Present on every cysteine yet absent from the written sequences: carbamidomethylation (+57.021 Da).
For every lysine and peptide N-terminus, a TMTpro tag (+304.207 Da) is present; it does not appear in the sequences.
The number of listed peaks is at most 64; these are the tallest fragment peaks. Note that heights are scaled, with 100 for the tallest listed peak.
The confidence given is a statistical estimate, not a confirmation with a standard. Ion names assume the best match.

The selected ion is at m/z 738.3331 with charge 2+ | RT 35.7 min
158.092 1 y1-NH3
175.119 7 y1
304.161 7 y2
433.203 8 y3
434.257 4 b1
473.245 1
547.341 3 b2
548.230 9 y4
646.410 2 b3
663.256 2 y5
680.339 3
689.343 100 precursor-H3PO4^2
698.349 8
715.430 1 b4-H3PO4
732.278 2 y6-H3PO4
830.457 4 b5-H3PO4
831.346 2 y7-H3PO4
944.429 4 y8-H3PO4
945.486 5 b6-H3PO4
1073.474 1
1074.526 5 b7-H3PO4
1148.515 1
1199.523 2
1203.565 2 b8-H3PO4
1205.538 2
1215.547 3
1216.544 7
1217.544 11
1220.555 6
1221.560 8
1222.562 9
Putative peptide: ELVS[+79.9663]DDEER, high
Molecular formula: C51[13C]7H96N13[15N]2O27P; Theoretical neutral mass: 1474.6513 Da; Mass error: +0.2 ppm; Explained intensity: 73%; Taxon: Homo sapiens; Observed mass: 1474.652 Da; Residues the ladder does not order: none

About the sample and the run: The biological source of the sample is Homo sapiens. Recorded for this sample: run type: fraction series; extract: Fe-NTA phosphopeptide enrichment; fraction: 17. The peptides come from proteins digested with trypsin. Fragmentation: HCD; instrument: Orbitrap Ascend.